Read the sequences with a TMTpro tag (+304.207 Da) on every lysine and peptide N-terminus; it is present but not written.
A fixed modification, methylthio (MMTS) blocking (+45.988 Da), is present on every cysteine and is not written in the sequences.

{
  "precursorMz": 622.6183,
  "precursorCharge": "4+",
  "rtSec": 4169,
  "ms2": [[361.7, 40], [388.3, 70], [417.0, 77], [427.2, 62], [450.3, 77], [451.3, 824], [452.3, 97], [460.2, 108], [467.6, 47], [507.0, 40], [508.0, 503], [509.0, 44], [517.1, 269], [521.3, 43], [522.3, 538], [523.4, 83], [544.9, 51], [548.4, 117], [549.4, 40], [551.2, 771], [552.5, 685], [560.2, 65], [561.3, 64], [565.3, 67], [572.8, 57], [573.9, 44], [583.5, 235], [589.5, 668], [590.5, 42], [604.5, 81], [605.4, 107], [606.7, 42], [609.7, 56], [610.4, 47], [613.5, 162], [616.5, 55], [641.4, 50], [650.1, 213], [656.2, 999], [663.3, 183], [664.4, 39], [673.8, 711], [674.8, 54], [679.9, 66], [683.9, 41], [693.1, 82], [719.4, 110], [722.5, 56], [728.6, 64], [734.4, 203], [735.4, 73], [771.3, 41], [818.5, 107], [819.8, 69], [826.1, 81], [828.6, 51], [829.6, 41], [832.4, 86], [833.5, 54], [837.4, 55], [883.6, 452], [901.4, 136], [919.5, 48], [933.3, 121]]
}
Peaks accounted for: 451.3 (y1); 522.3 (y2); 722.5 (y4); 837.4 (y5); 693.1 (y7^2); 728.6 (y8^2); 828.6 (y10^2); 604.5 (b3); 719.4 (b4); 832.4 (b5); 919.5 (b6); 517.1 (b7^2); 552.5 (b8^2); 826.1 (b10^2); 883.6 (b11^2); 933.3 (b12^2); 605.4 (y3-18); 901.4 (b6-18); 508.0 (b7-18^2); 452.3 (y1 iso1); 523.4 (y2 iso1); 833.5 (b5 iso1)
ID: LEGDLSLADKDVTAK (0.99)
Precursor mass error: +1.1 ppm | Explained intensity: 43% | Protein match: Protein AHNAK2 (AHNAK2, Q8IVF2) | Taxon: Homo sapiens | Measured neutral mass: 2486.444 Da | Order not fixed by the main ion series: L1-G3, D9-K10

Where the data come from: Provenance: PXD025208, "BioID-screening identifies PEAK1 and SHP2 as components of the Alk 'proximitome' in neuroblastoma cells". Taxonomy: Homo sapiens. Sample details: strain: neuroblastoma cell line expressing inducible ALK-BirA*; material: cells; extract: streptavidin pull-down of biotinylated proteins. Protease: trypsin. Acquired on Orbitrap Fusion Lumos with CID. Expect fragment mass errors of up to 0.5 m/z.